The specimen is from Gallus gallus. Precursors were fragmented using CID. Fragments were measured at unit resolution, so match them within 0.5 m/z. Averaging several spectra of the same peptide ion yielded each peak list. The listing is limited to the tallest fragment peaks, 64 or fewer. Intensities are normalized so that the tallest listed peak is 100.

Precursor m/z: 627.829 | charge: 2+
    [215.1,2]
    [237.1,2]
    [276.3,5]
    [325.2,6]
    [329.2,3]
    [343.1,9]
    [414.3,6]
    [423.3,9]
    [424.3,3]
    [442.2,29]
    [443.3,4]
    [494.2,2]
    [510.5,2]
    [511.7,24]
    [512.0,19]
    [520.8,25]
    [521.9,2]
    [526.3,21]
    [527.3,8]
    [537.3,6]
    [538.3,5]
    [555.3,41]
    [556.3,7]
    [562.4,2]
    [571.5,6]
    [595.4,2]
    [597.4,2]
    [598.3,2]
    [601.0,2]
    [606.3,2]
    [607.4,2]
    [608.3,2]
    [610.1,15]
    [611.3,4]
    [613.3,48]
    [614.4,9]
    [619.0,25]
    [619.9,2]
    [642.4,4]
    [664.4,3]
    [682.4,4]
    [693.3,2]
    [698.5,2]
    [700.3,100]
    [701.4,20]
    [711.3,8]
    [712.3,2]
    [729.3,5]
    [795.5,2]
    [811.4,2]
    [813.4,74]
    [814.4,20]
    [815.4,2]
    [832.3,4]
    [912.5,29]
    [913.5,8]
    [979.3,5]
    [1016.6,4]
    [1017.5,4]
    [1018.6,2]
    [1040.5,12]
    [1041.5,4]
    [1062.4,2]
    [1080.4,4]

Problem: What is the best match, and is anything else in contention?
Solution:
1. ITQVISSCFTR (99%)

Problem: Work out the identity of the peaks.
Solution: 700.3 = y6, 813.4 = y7, 613.3 = y5, 555.3 = b5, 912.5 = y8, 442.2 = b4, 619.0 = precursor-H2O^2+, 520.8 = y9^2+, 526.3 = y4, 701.4 = y6 iso1, 512.0 = y9-H2O^2+, 1040.5 = y9, 423.3 = y3, 343.1 = b3, 614.4 = y5 iso1, 913.5 = y8 iso1, 527.3 = y4 iso1, 556.3 = b5 iso1, 537.3 = b5-H2O, 325.2 = b3-H2O, 414.3 = a4, 729.3 = b7, 276.3 = y2, 832.3 = b8, 1041.5 = y9 iso1, 443.3 = b4 iso1, 1080.4 = b10, 642.4 = b6, 215.1 = b2

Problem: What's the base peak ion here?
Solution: m/z 700.3 is y6: the last 6 residues (SSCFTR), charge 1+.

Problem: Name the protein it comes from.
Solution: Vitellogenin-2 (VTG2, P02845), residues 95 to 105.

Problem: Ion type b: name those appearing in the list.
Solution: b2, b3, b4, b5, b6, b7, b8 and b10.

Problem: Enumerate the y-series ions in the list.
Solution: y2, y3, y4, y5, y6, y7, y8 and y9.